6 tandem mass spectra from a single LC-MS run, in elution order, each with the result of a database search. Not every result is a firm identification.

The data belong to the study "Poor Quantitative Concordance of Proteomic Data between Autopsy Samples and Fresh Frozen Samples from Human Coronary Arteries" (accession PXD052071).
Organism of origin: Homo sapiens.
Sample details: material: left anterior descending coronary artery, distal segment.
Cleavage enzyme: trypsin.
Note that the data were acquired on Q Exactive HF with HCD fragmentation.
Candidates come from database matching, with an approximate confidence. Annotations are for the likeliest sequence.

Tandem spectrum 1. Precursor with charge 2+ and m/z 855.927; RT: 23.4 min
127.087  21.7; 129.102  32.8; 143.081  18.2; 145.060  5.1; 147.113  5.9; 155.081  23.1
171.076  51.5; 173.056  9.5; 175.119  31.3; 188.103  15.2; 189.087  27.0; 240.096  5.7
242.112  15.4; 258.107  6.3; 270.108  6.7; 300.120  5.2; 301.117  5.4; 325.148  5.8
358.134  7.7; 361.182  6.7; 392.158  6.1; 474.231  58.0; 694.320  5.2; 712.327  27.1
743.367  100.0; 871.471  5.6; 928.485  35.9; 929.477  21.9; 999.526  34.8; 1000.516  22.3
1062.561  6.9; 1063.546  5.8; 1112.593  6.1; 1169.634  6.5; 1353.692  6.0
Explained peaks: 743.367 is y7 | 474.231 is y4 | 171.076 is int P[+15.9949]G | 928.485 is y9 | 999.526 is y10 | 175.119 is y1 | 712.327 is b8 | 155.081 is int GP | 127.087 is int GP-28 | 143.081 is int P[+15.9949]G-28 | 242.112 is int GPS | 173.056 is b2 | 358.134 is b4 | 361.182 is y3 | 1169.634 is y12 | 1112.593 is y11 | 1353.692 is y14 | 871.471 is y8 | 301.117 is b3 | 694.320 is b8-18 | 300.120 is int P[+15.9949]GE | 145.060 is a2
Call: GDQGPSGLAGKP[+15.9949]GVP[+15.9949]GER - 0.70

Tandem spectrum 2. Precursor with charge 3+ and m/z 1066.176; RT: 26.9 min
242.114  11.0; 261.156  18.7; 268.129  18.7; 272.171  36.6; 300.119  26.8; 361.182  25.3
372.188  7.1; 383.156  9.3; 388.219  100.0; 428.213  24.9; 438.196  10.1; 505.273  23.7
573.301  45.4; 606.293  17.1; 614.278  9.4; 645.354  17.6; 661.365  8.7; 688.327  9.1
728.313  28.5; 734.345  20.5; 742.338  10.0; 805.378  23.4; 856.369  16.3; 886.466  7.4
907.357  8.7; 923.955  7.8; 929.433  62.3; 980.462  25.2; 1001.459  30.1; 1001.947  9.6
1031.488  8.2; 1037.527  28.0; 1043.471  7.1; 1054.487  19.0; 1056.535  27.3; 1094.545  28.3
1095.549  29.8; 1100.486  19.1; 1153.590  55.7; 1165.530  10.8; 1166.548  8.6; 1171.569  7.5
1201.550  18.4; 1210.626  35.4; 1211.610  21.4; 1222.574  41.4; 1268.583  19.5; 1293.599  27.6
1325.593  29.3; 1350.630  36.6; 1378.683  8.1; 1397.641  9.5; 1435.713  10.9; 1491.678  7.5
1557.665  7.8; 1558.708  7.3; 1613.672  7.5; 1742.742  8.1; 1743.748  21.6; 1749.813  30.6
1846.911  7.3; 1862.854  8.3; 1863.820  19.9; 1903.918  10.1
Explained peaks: nothing assigned
Call: no reliable match

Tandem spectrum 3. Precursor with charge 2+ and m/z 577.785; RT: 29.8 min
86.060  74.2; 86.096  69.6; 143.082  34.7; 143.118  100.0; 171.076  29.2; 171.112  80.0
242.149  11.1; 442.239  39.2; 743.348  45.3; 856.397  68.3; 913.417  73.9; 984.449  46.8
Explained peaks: 143.118 is a2 | 171.112 is b2 | 913.417 is y9 | 86.096 is immonium L/I | 856.397 is y8 | 984.449 is y10 | 743.348 is y7 | 442.239 is y4 | 143.082 is int GP[+15.9949]-28 | 171.076 is int GP[+15.9949] | 242.149 is b3
Call: GLAGP[+15.9949]P[+15.9949]GMP[+15.9949]GPR - 0.35

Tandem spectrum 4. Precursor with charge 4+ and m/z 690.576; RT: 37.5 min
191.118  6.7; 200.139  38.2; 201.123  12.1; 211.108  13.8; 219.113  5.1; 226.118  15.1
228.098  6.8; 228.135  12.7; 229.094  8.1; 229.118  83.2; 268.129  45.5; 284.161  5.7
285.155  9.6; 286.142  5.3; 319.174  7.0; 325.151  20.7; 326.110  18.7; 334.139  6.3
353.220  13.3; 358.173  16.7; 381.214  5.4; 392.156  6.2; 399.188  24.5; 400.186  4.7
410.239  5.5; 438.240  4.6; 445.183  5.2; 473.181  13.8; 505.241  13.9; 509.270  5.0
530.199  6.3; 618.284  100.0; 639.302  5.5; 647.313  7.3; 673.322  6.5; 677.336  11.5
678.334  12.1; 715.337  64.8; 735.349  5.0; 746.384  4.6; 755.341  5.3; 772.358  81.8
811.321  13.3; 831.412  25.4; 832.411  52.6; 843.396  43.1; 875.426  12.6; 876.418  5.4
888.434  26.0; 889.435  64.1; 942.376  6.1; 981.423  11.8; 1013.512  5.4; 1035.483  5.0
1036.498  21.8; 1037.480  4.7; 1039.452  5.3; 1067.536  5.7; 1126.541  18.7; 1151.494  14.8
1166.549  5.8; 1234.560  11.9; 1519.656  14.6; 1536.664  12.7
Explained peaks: 618.284 is y6 | 772.358 is y8 | 715.337 is y7 | 268.129 is int GPP[+15.9949] | 843.396 is y9 | 888.434 is y19(2+) | 325.151 is int GPP[+15.9949]G | 1126.541 is y12 | 358.173 is y7(2+) | 226.118 is int AGP | 1519.656 is b17-17 | 505.241 is y5 | 1536.664 is b17 | 1234.560 is b14-17 | 319.174 is y3 | 284.161 is int P[+15.9949]GL | 381.214 is int PP[+15.9949]GL | 1013.512 is y11 | 755.341 is y8-17 | 509.270 is int PP[+15.9949]GLAG
Call: QGPSGASGERGPP[+15.9949]GPMGPP[+15.9949]GLAGPP[+15.9949]GESGR - 0.30

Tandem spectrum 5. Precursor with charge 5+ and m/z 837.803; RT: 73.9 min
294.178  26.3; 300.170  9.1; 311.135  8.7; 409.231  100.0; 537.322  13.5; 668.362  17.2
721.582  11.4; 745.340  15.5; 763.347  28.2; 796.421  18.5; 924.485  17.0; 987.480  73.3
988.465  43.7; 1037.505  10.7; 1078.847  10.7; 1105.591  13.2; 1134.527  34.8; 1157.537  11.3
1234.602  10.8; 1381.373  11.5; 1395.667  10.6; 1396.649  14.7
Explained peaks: 409.231 is y3 | 796.421 is y6 | 668.362 is y5 | 924.485 is y7 | 537.322 is y4 | 1395.667 is y11
Call: TQAGFADGAPHYVAFYSN[+0.9840]ATGVWLYVDDQLQQMKPHR with an M+2 precursor - 0.30; else TQAGFADGAPHYVAFYSNATGVWLYVDDQLQQMKPHR with an M+3 precursor - 0.10; else TQ[+0.9840]AGFADGAPHYVAFYSNATGVWLYVDDQLQQMKPHR with an M+2 precursor - 0.10; else TQAGFADGAPHYVAFYSNATGVWLYVDDQ[+0.9840]LQQMKPHR with an M+2 precursor - 0.05
Either deamidation, or the instrument picked a heavier isotope.

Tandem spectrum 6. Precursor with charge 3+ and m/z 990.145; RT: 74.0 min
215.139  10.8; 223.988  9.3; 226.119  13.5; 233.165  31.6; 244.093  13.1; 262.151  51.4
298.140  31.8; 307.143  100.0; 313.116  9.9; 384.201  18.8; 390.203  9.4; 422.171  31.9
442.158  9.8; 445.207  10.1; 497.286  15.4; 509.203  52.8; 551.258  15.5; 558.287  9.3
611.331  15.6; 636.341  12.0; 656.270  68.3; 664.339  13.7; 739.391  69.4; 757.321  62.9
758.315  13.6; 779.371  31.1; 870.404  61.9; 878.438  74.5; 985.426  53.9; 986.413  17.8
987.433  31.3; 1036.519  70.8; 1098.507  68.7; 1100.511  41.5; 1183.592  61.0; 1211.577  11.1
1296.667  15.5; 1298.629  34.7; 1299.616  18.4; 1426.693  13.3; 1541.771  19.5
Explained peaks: 307.143 is y2 | 1036.519 is b9 | 739.391 is b6 | 1098.507 is y9 | 656.270 is y5 | 757.321 is y6 | 870.404 is y7 | 1183.592 is b10 | 985.426 is y8 | 509.203 is y4 | 1298.629 is y11 | 422.171 is y3 | 298.140 is int PAE | 384.201 is b3 | 611.331 is b5 | 1296.667 is b11 | 497.286 is b4 | 226.119 is int QP | 1426.693 is y12 | 244.093 is int DQ | 215.139 is int LT | 445.207 is int PAEF | 390.203 is int EFI
Call: VFHINQPAEFIEDQSILN[+0.9840]LTFSDC[+57.0215]K with an M+2 precursor - 0.90
Monoisotopic mass: 2965.4168 Da
Protein: Cadherin-13 (CDH13, P55290)